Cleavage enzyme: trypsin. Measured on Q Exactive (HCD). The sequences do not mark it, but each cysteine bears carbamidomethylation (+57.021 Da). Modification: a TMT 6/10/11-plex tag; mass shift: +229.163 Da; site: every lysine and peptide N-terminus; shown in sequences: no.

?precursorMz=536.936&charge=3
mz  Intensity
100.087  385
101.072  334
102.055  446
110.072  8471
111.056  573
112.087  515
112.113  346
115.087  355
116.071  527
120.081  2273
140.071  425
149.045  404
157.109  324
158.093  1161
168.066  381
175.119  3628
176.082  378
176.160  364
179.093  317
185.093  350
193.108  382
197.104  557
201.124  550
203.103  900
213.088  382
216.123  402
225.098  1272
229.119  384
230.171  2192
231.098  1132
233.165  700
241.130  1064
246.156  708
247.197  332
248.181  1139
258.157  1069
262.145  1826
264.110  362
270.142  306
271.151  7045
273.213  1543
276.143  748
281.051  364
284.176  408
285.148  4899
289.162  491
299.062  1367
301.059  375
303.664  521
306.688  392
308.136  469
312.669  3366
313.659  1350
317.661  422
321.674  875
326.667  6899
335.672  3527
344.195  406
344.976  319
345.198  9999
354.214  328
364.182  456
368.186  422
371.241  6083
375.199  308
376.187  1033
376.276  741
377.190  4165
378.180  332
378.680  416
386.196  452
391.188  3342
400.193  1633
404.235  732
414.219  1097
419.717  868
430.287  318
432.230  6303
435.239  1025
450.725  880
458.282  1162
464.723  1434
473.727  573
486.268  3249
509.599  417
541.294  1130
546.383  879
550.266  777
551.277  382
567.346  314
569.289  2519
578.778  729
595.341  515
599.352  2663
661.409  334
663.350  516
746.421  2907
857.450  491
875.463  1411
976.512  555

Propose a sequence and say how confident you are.
  N(deam)SHTEFLDIM(ox)R (confidence 0.99)

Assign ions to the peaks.
y1+ at 175.119, y3+ at 435.239, y4+ at 550.266, y5+ at 663.350, b1+ at 345.198, b2+ at 432.230, b3+ at 569.289, b3++ at 285.148, b4++ at 335.672, b5++ at 400.193, b6++ at 473.727, y1-H2O+ at 157.109, y1-NH3+ at 158.093, y2-CH4SO+ at 258.157, y3-CH4SO+ at 371.241, y4-CH4SO+ at 486.268, y5-CH4SO+ at 599.352, y6-CH4SO+ at 746.421, y7-CH4SO+ at 875.463, y8-CH4SO+ at 976.512, b2-H2O+ at 414.219, b3-H2O+ at 551.277, b3-H2O++ at 276.143, b4-H2O++ at 326.667, b5-H2O++ at 391.188, b6-H2O++ at 464.723, b8-H2O++ at 578.778, a2+ at 404.235, a3+ at 541.294, internal SH-CO at 197.104, internal LD-CO at 201.124, internal TE-CO at 203.103, internal TE-H2O at 213.088, internal SH at 225.098, internal LD at 229.119, internal TE at 231.098, internal FLD at 376.187, immonium E at 102.055, immonium H at 110.072, immonium R-NH3 at 112.087, immonium F at 120.081, tag ion at 230.171

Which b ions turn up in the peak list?
b1, b2, b3, b4, b5 and b6.

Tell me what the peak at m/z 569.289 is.
Ion: b3+. m/z: 569.289. Corresponds to the first 3 residues (NSH), charge 1+.

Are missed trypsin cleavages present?
Zero missed sites.

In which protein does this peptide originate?
Deoxyribonuclease TATDN1 (Tatdn1, Q6P8M1), residues 152 to 162.